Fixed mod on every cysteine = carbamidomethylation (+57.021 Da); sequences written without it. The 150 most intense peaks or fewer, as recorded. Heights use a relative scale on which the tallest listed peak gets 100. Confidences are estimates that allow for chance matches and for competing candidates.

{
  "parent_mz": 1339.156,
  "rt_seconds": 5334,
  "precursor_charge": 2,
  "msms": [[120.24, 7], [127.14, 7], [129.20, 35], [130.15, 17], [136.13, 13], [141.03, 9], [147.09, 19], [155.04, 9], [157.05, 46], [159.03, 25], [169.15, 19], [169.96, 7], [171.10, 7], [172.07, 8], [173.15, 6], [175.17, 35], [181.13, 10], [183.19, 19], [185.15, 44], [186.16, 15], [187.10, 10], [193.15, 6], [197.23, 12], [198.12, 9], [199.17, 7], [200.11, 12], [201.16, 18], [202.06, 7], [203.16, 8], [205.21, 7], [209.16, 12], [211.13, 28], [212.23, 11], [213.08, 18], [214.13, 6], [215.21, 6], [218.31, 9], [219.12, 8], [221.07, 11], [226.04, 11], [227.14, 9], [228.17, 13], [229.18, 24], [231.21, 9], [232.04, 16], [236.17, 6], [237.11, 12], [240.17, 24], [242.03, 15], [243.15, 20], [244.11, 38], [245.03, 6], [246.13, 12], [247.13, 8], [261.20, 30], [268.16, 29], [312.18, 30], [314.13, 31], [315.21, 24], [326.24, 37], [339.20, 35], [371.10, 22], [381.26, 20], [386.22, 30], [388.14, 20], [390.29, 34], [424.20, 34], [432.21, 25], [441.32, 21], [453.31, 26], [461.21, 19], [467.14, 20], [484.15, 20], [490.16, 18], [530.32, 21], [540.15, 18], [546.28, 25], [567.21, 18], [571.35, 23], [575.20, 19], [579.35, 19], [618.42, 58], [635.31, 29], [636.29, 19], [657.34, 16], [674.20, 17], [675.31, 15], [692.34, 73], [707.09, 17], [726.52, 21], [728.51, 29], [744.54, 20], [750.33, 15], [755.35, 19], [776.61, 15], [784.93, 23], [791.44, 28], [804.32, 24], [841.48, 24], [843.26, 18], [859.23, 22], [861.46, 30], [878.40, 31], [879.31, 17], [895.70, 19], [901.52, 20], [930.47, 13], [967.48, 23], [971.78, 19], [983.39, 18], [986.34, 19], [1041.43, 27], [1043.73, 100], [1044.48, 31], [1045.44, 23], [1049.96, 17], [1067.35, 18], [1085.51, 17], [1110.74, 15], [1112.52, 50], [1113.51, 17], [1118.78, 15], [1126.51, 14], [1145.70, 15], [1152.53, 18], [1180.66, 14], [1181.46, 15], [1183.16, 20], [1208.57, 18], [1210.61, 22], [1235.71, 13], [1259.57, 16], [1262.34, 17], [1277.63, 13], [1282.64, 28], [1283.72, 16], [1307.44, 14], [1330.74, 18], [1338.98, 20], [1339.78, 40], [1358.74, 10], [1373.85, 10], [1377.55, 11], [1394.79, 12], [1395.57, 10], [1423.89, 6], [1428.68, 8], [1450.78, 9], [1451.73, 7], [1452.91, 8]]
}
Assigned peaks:
m/z 147.09: y1 +K
m/z 261.20: y2 +N
m/z 424.20: y3 +Y
m/z 635.31: y5 +PN
m/z 692.34: y6 +G
m/z 791.44: y7 +V
m/z 878.40: y8 +S
m/z 1041.43: y9 +Y
m/z 1112.52: y10 +A
m/z 1282.64: y12 +GI
m/z 1043.73: y20 2+
m/z 185.15: b2 +AL
m/z 314.13: b3 +E
m/z 930.47: b9
m/z 243.15: y2-H2O
m/z 244.11: y2-NH3
m/z 1208.57: y11-NH3
m/z 841.48: b8-H2O
m/z 983.39: b10-H2O
m/z 157.05: a2
m/z 136.13: Y immonium
m/z 159.03: W immonium
m/z 879.31: y8 iso1
m/z 1113.51: y10 iso1
m/z 1283.72: y12 iso1
Peptide matches:
1) ALEYDPGLAAAHWGIAYSVGPNYNK (secure)
Modified residues: none
Monoisotopic mass: 2676.2973 Da
Matched intensity: 27%
Precursor neutral mass: 2676.297 Da

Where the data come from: Sampled organism(s): Mycolicibacterium smegmatis. Sample details: material: whole cells; medium: Middlebrook 7H9; time: mid-exponential phase (OD600 0.8); genotype: nagA deletion mutant. Proteolysis: trypsin. The peptides were measured on Orbitrap Fusion. Expect fragment mass errors of up to 0.5 m/z.